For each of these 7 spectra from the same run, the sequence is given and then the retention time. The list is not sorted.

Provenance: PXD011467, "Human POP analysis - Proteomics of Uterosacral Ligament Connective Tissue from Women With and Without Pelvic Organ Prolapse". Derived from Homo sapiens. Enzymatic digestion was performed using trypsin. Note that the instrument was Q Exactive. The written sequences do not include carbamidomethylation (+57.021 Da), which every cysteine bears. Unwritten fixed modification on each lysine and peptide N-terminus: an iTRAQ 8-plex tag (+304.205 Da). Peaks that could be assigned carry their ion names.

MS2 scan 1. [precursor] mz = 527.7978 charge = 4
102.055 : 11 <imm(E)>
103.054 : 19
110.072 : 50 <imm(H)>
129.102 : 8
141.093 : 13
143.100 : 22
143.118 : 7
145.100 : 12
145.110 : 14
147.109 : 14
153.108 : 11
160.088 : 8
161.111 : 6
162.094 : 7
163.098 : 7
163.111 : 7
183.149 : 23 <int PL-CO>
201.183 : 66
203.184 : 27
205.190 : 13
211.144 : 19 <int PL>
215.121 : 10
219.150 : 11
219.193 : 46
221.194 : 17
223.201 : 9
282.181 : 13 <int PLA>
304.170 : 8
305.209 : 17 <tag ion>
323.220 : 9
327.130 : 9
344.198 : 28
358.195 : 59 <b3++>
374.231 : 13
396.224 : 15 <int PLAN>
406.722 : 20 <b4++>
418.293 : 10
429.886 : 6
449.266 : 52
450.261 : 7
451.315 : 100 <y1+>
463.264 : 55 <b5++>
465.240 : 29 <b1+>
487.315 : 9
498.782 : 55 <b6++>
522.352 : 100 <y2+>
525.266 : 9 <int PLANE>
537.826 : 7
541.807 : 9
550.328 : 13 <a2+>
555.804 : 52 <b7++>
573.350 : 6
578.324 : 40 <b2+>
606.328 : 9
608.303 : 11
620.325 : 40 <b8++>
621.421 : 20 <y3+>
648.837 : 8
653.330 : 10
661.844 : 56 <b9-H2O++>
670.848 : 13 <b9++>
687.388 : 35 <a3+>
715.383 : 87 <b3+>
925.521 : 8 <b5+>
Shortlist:
#1 CLHPLANETFVAK | 99%
Eluted at 42.5 min

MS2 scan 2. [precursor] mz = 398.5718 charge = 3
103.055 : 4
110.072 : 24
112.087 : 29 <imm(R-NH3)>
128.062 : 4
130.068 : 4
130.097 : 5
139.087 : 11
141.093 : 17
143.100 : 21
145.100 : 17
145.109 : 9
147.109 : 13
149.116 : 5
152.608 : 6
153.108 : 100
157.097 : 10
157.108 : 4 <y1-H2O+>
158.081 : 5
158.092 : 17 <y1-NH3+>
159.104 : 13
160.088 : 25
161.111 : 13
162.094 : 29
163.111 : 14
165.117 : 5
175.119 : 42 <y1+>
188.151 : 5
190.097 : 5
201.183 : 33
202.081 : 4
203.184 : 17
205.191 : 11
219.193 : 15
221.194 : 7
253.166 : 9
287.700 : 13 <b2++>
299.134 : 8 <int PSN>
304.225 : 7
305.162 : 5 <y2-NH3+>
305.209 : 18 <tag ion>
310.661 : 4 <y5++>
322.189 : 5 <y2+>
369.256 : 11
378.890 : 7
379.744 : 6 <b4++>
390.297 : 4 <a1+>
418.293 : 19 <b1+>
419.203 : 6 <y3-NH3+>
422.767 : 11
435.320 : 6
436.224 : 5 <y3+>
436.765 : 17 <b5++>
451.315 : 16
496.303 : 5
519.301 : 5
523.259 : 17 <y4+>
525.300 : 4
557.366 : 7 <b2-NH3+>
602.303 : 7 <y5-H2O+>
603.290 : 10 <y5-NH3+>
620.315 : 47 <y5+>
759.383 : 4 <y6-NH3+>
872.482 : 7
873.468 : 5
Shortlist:
#1 LRPSNFR | 99%
Eluted at 23.0 min

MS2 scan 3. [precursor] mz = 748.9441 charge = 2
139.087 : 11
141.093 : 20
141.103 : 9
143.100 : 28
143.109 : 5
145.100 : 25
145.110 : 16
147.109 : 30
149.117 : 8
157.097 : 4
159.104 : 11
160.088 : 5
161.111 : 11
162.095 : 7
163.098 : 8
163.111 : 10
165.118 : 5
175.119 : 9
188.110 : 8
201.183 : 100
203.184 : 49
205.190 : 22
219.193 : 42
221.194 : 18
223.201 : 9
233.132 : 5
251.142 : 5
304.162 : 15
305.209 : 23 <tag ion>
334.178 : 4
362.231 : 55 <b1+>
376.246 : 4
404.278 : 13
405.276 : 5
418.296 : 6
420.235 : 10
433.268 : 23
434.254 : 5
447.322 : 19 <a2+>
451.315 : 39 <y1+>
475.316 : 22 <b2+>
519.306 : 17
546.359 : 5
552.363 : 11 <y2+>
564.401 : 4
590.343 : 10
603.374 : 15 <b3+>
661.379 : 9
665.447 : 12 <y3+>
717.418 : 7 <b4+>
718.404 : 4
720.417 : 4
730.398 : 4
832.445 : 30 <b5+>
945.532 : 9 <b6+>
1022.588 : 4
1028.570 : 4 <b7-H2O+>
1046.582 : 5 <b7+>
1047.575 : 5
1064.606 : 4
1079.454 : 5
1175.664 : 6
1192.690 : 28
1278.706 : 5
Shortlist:
#1 GIQNDLTK | 99%
Eluted at 29.5 min

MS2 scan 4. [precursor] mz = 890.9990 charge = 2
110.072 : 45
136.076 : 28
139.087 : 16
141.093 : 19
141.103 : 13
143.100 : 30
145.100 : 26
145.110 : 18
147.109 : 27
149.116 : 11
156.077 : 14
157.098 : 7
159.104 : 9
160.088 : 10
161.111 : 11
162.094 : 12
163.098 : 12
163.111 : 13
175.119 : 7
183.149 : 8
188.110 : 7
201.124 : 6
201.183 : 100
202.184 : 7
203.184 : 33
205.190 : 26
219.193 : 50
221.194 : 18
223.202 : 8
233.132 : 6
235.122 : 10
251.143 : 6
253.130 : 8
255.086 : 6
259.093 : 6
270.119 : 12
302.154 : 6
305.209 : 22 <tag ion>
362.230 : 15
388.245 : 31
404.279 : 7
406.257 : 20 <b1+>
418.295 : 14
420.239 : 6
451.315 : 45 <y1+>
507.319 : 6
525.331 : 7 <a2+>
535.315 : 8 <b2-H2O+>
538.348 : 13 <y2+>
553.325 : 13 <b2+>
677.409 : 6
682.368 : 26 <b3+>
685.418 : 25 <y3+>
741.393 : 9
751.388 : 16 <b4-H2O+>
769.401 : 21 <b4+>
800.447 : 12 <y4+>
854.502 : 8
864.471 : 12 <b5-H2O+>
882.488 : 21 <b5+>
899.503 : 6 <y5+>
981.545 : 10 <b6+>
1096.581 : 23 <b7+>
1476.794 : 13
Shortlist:
#1 TFESLVDFSK | 99%
Eluted at 61.6 min

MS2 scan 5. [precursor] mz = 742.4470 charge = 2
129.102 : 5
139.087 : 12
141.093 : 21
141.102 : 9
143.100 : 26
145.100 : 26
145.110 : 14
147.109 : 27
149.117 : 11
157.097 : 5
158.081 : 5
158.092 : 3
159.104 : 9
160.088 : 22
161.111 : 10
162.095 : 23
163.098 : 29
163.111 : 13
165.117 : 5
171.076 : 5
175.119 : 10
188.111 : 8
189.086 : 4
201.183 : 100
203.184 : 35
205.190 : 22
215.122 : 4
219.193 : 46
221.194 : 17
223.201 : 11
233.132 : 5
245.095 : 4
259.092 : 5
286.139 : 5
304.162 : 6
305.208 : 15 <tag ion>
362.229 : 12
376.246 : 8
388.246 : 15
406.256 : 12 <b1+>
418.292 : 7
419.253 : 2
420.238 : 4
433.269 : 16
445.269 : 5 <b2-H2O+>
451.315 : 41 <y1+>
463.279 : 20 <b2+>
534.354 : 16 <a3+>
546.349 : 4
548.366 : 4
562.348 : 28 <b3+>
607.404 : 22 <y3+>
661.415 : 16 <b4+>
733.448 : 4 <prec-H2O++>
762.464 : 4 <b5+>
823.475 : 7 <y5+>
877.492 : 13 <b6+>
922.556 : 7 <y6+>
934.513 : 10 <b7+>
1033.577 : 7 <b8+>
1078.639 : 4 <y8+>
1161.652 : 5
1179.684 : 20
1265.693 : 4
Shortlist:
#1 TGVVTDGVK | 99%
Eluted at 28.4 min

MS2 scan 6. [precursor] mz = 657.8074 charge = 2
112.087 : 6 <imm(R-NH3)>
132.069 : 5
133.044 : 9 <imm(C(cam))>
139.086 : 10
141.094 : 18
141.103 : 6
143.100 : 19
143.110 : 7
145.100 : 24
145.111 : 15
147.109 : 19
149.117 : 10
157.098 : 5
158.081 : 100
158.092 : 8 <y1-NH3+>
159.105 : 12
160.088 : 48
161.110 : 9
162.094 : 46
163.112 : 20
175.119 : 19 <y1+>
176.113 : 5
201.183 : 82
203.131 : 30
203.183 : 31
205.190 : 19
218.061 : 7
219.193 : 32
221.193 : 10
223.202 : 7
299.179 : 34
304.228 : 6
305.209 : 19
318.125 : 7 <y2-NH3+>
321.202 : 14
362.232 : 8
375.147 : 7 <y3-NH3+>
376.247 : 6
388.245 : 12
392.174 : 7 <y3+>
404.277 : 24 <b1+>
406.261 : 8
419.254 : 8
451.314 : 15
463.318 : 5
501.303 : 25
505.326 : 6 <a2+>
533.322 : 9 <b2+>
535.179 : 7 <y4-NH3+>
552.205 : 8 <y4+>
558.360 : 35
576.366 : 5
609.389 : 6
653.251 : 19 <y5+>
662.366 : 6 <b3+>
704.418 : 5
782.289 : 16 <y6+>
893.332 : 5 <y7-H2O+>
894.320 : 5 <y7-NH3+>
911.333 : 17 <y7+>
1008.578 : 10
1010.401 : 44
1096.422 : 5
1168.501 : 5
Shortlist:
#1 VEETCGCR | 99%
Eluted at 14.1 min

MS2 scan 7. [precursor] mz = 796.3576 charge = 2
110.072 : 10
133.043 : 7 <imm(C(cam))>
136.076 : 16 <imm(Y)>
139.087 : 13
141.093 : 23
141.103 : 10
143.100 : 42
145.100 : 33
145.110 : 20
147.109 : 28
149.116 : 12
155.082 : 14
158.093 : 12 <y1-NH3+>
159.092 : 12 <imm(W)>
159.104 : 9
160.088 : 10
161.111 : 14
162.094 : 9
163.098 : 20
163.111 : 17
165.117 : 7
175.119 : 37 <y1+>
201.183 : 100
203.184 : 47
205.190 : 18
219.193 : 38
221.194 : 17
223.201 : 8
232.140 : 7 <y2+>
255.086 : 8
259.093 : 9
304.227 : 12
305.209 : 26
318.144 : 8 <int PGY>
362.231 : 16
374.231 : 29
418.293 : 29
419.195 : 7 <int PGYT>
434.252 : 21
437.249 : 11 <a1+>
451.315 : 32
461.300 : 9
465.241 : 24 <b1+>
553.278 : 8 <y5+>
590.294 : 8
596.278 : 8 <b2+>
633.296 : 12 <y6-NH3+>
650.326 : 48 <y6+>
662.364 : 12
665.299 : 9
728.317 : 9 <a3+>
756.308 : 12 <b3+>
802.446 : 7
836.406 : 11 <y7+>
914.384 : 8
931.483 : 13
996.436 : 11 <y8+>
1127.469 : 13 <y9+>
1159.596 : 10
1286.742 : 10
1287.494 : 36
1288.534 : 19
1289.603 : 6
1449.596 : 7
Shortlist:
#1 CMCWPGYTGR | 99%
Looks chimeric with: ELDESLQVAER, charge 2, m/z 796.92; its peaks: b3+ 662.364 | y7+ 802.446 | y8+ 931.483 | y10+ 1159.596
Eluted at 41.0 min